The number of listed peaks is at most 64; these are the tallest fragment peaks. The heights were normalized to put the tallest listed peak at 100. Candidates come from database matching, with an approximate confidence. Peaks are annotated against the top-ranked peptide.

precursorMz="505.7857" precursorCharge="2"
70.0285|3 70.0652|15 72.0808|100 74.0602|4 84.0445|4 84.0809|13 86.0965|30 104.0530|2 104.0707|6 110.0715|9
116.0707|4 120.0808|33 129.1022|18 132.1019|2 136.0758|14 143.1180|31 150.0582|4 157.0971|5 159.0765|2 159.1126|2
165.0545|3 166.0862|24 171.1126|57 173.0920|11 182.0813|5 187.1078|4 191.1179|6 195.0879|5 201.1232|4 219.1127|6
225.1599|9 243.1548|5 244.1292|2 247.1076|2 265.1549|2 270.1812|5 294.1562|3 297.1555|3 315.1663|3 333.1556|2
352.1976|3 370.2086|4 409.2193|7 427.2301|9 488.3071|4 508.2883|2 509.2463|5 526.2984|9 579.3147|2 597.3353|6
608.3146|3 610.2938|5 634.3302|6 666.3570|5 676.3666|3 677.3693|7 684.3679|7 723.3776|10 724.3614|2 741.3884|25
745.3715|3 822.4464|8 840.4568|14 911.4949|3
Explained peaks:
* 72.0808 = immonium V
* 171.1126 = b2
* 143.1180 = a2
* 86.0965 = immonium L/I
* 741.3884 = y8
* 129.1022 = VG-CO internal
* 840.4568 = y9
* 723.3776 = y8-H2O
* 427.2301 = y4
* 526.2984 = y5
* 110.0715 = immonium H
* 822.4464 = y9-H2O
* 684.3679 = y7
* 409.2193 = y4-H2O
* 597.3353 = y6
* 157.0971 = VG internal
* 666.3570 = y7-H2O
* 195.0879 = GH internal
* 270.1812 = b3
* 74.0602 = immonium T
* 370.2086 = y3
* 911.4949 = y10
* 294.1562 = VGH internal
* 315.1663 = AVGS internal
* 352.1976 = y3-H2O
* 508.2883 = y5-H2O
* 159.0765 = SA internal
* 132.1019 = y1
* 244.1292 = VGS internal
Top candidate: VAVGSAVGHTL (very high)
Modifications: none | Precursor mass error: +1.2 ppm | Bonds covered: 9 of 10 | Protein's organism: Homo sapiens | Order not shown by the fragments: H9-T10

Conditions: Species in the dataset: Homo sapiens and Human immunodeficiency virus 1. Conditions of this sample: strain: CD4.221-C*12:02; material: B lymphoblastoid cells; treatment: HIV-1 NL4-3 PolV472A infection; genotype: virus Pol V472A mutant; time: 3 days post infection; extract: HLA class I peptides (W6/32 immunoprecipitation); fraction: odd fraction pool. Was there a digestion step? No, the peptides were measured without protease treatment. The mass spectrometer was Q Exactive HF.